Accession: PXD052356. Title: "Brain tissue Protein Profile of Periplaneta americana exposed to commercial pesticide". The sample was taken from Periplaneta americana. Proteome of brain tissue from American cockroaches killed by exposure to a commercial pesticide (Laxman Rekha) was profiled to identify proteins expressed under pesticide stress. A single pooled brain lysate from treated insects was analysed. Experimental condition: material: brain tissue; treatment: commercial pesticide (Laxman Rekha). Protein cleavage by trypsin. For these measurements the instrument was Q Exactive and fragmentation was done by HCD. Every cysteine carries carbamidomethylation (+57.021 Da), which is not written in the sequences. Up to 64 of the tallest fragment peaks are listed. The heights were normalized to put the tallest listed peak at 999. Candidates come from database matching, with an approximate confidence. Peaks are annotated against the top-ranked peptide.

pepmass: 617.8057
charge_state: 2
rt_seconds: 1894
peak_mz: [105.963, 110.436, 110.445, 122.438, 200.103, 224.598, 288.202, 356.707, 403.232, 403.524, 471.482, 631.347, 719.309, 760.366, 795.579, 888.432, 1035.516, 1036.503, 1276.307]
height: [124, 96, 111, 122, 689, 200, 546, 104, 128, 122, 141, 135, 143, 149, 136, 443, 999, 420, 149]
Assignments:
  288.202 y2+ +LR
  403.232 y3+ +D
  631.347 y5+ +LN(+0.98)
  888.432 y8+ +GAE
  1035.516 y9+ +F
  200.103 b2+ +AQ
Candidate sequences: {"AQFGAELN(+0.98)DLR": "98%"}
Chemical formula: C53H83N15O19 | Intensity explained: 59% | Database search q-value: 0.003 | Species: Periplaneta americana | Observed mass: 1233.597 Da | Residues the ladder does not order: A1-Q2, G4-E6, L7-N8, L10-R11